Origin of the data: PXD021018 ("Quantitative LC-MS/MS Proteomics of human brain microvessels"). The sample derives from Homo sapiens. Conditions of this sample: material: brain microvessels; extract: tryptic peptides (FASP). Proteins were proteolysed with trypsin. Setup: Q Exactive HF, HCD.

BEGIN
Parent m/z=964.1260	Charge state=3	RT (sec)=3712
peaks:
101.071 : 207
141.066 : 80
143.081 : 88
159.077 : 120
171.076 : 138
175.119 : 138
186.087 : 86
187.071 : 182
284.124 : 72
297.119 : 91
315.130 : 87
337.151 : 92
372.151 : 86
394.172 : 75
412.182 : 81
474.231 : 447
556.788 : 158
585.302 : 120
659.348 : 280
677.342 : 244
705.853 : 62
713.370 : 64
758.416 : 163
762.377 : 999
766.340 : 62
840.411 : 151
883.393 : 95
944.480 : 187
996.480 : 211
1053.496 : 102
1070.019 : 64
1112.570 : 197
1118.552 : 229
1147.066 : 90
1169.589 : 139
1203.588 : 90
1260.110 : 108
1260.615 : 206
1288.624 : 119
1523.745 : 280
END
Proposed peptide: GEQGP[+15.9949]P[+15.9949]GPP[+15.9949]GFQGLP[+15.9949]GPSGPAGEVGKP[+15.9949]GER
Confidence: likely
Ion assignments: {"101.071": "immonium Q", "143.081": "internal-GP[+15.9949]-CO", "159.077": "a2+", "171.076": "internal-GP[+15.9949]", "175.119": "y1+", "186.087": "internal-QG", "187.071": "b2+", "284.124": "internal-GP[+15.9949]P[+15.9949]", "297.119": "b3-H2O+", "315.130": "b3+", "372.151": "b4+", "412.182": "internal-QGP[+15.9949]P[+15.9949]", "474.231": "y4+", "556.788": "y11++", "585.302": "y12++", "659.348": "y6+", "677.342": "y14++", "705.853": "y15++", "758.416": "y7+", "762.377": "y16++", "944.480": "y9+", "1070.019": "y22++", "1112.570": "y11+", "1118.552": "y23++", "1147.066": "y24++", "1169.589": "y12+", "1203.588": "y25++", "1260.110": "y26++", "1260.615": "y26++ isotope", "1288.624": "y27++", "1523.745": "y16+"}